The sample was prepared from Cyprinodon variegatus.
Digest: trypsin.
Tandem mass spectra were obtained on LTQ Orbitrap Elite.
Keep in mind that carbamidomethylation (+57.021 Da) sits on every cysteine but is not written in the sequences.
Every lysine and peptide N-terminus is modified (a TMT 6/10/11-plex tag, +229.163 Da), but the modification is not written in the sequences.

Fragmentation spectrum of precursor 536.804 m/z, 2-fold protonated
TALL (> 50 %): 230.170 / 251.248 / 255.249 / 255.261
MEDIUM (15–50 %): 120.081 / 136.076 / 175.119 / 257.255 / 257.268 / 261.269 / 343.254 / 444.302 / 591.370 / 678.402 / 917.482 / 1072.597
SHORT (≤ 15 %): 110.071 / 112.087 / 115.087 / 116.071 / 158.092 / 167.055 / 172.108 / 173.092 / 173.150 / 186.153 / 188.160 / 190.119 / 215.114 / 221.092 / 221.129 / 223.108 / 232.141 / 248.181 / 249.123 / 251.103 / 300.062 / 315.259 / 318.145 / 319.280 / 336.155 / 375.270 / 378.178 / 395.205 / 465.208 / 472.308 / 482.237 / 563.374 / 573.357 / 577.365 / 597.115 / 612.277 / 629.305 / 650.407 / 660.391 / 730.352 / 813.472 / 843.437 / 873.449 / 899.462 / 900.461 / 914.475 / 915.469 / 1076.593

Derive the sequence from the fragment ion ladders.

The 2+ precursor ion, m/z 536.804, has neutral mass 1071.593 Da.

y series (read from the C-terminus; start 19.018, water plus a proton):
y1 175.119: +156.101 = R
y2 232.141: +57.022 = G
y3 395.205: +163.064 = Y
y4 482.237: +87.032 = S
y5 629.305: +147.068 = F
y6 730.352: +101.047 = T
Subtracting the last y ion from MH+: 342.25 = L/I with the terminal +229.16

For the b series, read from the N-terminus and start from a proton (1.007):
b1 343.254: +342.247 = L/I with the terminal +229.16
b2 444.302: +101.048 = T
b3 591.370: +147.068 = F
b4 678.402: +87.032 = S
Step from the final b ion to the whole peptide (MH+ - H2O): 376.19 = an unresolved gap

The spectrum matches LTFSYGR, whose calculated mass is 1071.592 Da. The masses do not tell L from I, so that choice is not read from the ladders.

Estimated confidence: very strong, 99%
Marked peaks: 230.170: intact tag | 136.076: Imm-Y | 1072.597: prec | 175.119: y1 | 444.302: b2 | 591.370: b3 | 678.402: b4 | 120.081: Imm-F | 343.254: b1 | 730.352: y6 | 158.092: y1-NH3 | 215.114: y2-NH3 | 378.178: y3-NH3 | 315.259: a1 | 629.305: y5 | 336.155: int(TFS) | 112.087: Imm-R-NH3 | 650.407: a4 | 563.374: a3 | 232.141: y2 | 318.145: int(TFS-H2O) | 482.237: y4 | 660.391: b4-H2O | 465.208: y4-NH3 | 573.357: b3-H2O | 395.205: y3 | 612.277: y5-NH3